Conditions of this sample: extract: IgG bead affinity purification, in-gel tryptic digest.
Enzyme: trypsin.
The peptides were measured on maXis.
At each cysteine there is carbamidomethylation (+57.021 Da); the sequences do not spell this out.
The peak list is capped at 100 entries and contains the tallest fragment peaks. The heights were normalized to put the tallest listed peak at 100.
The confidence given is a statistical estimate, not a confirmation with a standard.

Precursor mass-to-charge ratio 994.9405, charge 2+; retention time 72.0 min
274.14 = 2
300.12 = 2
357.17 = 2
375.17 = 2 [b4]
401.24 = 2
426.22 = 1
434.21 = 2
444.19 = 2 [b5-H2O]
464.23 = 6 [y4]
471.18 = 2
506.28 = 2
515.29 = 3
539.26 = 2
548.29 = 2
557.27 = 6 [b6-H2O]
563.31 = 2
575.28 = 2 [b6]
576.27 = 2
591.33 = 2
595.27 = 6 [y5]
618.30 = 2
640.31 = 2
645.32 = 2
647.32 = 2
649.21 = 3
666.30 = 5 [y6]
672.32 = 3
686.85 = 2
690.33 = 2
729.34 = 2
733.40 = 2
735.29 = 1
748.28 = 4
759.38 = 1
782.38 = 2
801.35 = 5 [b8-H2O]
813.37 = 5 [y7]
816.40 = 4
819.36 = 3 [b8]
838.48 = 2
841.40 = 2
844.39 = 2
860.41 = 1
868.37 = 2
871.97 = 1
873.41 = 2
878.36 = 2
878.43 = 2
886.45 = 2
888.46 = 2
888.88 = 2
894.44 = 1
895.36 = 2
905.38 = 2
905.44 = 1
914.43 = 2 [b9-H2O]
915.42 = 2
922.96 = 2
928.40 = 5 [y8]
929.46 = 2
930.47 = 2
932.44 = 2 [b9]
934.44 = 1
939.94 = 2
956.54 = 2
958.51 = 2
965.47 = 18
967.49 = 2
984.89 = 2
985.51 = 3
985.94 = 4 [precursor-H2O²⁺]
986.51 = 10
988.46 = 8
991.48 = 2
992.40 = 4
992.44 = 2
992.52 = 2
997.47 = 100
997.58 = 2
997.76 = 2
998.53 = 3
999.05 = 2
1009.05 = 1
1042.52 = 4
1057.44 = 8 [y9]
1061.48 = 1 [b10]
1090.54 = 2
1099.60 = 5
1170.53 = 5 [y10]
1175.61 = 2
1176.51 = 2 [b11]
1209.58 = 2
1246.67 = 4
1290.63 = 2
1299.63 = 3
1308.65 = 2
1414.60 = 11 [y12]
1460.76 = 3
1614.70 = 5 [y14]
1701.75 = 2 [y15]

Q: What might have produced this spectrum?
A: VGMSSIDELEDFAMGTMR (confidence 99%)

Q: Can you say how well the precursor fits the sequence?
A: The computed m/z is 994.9417; the error is therefore -1.3 ppm.

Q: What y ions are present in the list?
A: y4, y5, y6, y7, y8, y9, y10, y12, y14 and y15.

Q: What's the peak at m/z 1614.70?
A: The peak at m/z 1614.70 comes from y14, that is, the last 14 residues (SIDELEDFAMGTMR), charge 1+.